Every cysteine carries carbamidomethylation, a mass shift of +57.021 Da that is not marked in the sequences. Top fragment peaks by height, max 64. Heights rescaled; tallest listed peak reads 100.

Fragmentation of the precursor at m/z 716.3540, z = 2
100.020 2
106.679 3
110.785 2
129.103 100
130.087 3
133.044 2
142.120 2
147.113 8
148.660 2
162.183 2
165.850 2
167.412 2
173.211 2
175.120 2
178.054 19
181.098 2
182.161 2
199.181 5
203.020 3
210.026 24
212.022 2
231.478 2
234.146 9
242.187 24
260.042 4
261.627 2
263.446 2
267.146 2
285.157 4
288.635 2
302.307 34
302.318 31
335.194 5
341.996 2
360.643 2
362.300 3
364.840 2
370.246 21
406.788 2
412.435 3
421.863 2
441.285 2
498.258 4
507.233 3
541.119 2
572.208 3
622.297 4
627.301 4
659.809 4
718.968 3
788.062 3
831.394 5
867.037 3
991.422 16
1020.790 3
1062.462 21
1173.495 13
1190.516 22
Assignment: LKQACGFEYTSK 0.99
Modified residues: only the fixed ones
Elemental formula: C63H98N16O20S
Calculated monoisotopic mass: 1430.6864 Da
Error: +4.9 ppm
Explained intensity: 57%
Backbone bonds with an ion: 10 of 11
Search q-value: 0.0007
Neutral mass: 1430.693 Da
Matched peaks: y1-H2O at 129.103, y1-NH3 at 130.087, imm C(cam) at 133.044, y1 at 147.113, y2 at 234.146, b2 at 242.187, y3 at 335.194, b3 at 370.246, b4 at 441.285, y4 at 498.258, y5 at 627.301, y11++ at 659.809, y7 at 831.394, y8 at 991.422, y9 at 1062.462, y10-NH3 at 1173.495, y10 at 1190.516

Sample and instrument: Source organism: Bos taurus. Pooled oocytes lysed in 8 M urea, reduced, alkylated, trypsin digested, desalted on Oasis HLB; nanoAcquity UPLC with a T3 HSS C18 column and a 155 min gradient; Q Exactive HF, DDA Top20. The protein sample was treated with trypsin for digestion.